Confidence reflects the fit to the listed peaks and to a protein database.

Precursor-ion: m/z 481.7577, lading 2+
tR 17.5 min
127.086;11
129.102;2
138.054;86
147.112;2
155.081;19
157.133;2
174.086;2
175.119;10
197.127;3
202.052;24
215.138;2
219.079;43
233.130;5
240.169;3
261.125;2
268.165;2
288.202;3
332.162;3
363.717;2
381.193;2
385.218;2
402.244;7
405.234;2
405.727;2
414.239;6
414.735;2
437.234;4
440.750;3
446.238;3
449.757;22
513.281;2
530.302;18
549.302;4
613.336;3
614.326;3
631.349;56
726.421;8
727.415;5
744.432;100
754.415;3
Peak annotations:
155.081: b2-CH4SO
175.119: y1
197.127: LT-H2O internal
215.138: LT internal
219.079: b2
233.130: M[+15.9949]L-CO internal
261.125: M[+15.9949]L internal
268.165: b3-CH4SO
288.202: y2
332.162: b3
363.717: y6-H2O²⁺
385.218: y3-NH3
402.244: y3
414.239: y7-CH4SO²⁺
437.234: y7-H2O²⁺
446.238: y7²⁺
449.757: precursor-CH4SO²⁺
513.281: y4-NH3
530.302: y4
613.336: y5-H2O
614.326: y5-NH3
631.349: y5
726.421: y6-H2O
744.432: y6
Peptide candidates: {"AM[+15.9949]LTQNIR": 0.99}
Calculated mass: 961.5015 Da
Bonds covered: 7 of 7
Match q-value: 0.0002
Protein's organism: Caenorhabditis elegans
Measured neutral mass: 961.501 Da
Residues whose order the peaks leave open: none

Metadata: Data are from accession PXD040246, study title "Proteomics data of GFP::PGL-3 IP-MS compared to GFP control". The sample was obtained from Caenorhabditis elegans. Experimental condition: material: embryos; treatment: heat stress (26 °C); extract: GFP-Trap immunoprecipitation. The digest was prepared with trypsin. Recorded with HCD fragmentation (instrument: Orbitrap Exploris 480).